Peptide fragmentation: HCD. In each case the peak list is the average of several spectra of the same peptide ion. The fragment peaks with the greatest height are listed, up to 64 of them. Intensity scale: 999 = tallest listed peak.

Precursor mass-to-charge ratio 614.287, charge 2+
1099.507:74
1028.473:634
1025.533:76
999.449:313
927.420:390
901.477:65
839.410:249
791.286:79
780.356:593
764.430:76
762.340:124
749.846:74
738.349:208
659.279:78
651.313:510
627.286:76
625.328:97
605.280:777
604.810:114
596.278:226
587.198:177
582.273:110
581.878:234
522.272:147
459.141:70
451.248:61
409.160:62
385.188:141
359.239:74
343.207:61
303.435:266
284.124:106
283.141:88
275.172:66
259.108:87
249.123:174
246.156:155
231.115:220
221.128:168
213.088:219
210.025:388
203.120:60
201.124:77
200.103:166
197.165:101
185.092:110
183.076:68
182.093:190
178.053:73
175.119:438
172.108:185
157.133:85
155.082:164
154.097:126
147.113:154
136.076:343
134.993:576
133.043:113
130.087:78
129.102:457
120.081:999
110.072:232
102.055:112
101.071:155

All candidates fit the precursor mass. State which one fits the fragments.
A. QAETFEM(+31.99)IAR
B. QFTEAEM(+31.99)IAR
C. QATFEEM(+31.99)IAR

Answer: C

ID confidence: confident
Matched peaks: 101.071: a1; 102.055: Imm-E; 120.081: Imm-F; 172.108: a2; 175.119: y1; 182.093: b2-H2O; 183.076: b2-NH3; 200.103: b2; 221.128: int(TF-CO); 231.115: int(TF-H2O); 246.156: y2; 249.123: int(TF); 283.141: b3-H2O; 284.124: b3-NH3; 359.239: y3; 522.272: y4; 605.280: parent-H2O++; 651.313: y5; 762.340: y6-H2O; 780.356: y6; 927.420: y7; 1028.473: y8; 1099.507: y9